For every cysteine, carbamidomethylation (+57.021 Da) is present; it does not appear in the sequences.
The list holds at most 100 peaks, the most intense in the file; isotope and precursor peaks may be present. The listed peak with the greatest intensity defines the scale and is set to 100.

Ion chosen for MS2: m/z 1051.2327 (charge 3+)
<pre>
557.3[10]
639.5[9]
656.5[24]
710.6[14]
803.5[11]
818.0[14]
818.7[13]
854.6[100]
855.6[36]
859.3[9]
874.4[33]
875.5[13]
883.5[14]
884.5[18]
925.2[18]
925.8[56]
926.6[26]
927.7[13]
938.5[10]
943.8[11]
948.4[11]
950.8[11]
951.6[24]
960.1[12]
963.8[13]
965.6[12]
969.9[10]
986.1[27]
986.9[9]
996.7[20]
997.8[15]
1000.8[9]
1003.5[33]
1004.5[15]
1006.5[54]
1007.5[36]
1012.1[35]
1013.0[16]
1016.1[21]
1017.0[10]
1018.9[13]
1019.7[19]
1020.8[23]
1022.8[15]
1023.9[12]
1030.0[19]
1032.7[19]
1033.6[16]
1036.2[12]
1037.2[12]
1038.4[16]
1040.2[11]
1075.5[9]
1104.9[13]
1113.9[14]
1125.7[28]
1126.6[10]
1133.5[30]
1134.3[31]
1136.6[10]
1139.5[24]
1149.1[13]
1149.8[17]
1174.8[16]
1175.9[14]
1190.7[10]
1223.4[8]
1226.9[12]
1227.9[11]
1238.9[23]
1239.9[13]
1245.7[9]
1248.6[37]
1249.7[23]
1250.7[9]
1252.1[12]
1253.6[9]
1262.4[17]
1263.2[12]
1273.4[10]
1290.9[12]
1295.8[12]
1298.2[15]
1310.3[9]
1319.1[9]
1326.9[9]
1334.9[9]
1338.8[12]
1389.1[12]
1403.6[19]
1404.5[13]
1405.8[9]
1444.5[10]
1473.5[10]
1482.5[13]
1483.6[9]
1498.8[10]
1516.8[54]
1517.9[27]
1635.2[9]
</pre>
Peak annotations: none made
Suggested sequence: not identified

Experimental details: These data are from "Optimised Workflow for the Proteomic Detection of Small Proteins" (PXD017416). Biological source: Bacillus subtilis subsp. subtilis str. 168. Proteolytic enzyme: trypsin. The spectra were recorded with CID fragmentation. Low-resolution MS/MS; allow 0.5 m/z on fragment masses.